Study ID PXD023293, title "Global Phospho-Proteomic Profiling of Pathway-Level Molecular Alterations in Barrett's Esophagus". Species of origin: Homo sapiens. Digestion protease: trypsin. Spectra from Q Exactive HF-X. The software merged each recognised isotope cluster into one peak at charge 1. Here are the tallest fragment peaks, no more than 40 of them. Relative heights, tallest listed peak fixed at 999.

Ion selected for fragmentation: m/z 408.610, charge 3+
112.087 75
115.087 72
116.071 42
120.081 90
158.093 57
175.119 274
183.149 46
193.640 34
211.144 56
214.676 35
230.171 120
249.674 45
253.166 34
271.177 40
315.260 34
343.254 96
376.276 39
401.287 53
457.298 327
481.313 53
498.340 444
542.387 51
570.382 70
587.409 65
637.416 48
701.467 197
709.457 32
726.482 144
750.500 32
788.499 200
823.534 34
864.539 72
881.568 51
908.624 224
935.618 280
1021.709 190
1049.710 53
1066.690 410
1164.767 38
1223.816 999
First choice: (tmt)-LNIRPLLR
Confidence in the match: 99%
Elemental formula: C53[13C]4H103N16[15N]O12
Theoretical neutral mass: 1222.8077 Da
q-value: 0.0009
Protein: 116 kDa U5 small nuclear ribonucleoprotein component (EFTUD2, Q15029)
Taxon: Homo sapiens
Measured neutral mass: 1222.808 Da
Fragment assignments:
112.087 75 immonium R-NH3
115.087 72 ?
116.071 42 ?
120.081 90 ?
158.093 57 y1-NH3+
175.119 274 y1+
183.149 46 ?
193.640 34 ?
211.144 56 ?
214.676 35 ?
230.171 120 cleaved tag
249.674 45 y4++
253.166 34 ?
271.177 40 y2-NH3+
315.260 34 a1+
343.254 96 b1+
376.276 39 ?
401.287 53 y3+
457.298 327 b2+
481.313 53 y4-NH3+
498.340 444 y4+
542.387 51 a3+
570.382 70 b3+
587.409 65 ?
637.416 48 y5-NH3+
701.467 197 ?
709.457 32 b4-NH3+
726.482 144 b4+
750.500 32 y6-NH3+
788.499 200 ?
823.534 34 b5+
864.539 72 y7-NH3+
881.568 51 y7+
908.624 224 ?
935.618 280 ?
1021.709 190 a7+
1049.710 53 b7+
1066.690 410 ?
1164.767 38 ?
1223.816 999 precursor+